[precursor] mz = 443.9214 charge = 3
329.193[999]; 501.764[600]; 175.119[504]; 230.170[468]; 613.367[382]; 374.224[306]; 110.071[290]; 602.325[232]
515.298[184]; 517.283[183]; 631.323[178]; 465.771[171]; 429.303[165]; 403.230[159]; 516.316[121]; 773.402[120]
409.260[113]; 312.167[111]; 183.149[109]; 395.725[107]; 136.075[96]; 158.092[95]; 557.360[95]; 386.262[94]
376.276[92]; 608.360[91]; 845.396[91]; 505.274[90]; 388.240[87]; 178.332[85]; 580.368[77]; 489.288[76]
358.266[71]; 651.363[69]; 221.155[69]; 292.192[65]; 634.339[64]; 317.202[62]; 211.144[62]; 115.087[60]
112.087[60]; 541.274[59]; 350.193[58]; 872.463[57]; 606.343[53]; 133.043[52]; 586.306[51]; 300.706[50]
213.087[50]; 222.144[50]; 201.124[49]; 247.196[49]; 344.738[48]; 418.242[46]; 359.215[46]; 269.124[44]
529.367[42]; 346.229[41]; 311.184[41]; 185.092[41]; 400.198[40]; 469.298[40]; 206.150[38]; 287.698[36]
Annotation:
- y1+ +R, 175.119
- y3+ +VE, 403.230
- y4+ +I, 516.316
- y5+ +P, 613.367
- y6+ +C(cam), 773.402
- b2+ +K(tmt)A, 429.303
- b3+ +Q, 557.360
- y1-NH3+, 158.092
- b2-H2O++, 206.150
- b4-H2O++, 350.193
- a3+, 529.367
- imm. R-NH3, 112.087
- imm. C(cam), 133.043
- intact tag, 230.170
ID: K(tmt)AQC(cam)PIVER
Posterior probability: 85%
Could also be: (tmt)-KAQC(cam)PIVER (prob. 10%)
The doubt is over which residue is modified.
Molecular formula: C54[13C]4H101N16[15N]O16S
Calculated monoisotopic mass: 1328.7437 Da
Explained intensity: 29%
Bond coverage: 6 of 8
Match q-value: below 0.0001
Protein: Small ribosomal subunit protein uS7 (RPS5, P46782)
Location: 63-71
Taxon: Homo sapiens
Measured neutral mass: 1328.742 Da
Residues the ladder does not order: K1-A2, V7-E8

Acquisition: This sample is of Homo sapiens origin. Sample details: material: cultured cells. The protease used was trypsin. Spectra were acquired by HCD fragmentation; the instrument was Orbitrap Fusion Lumos.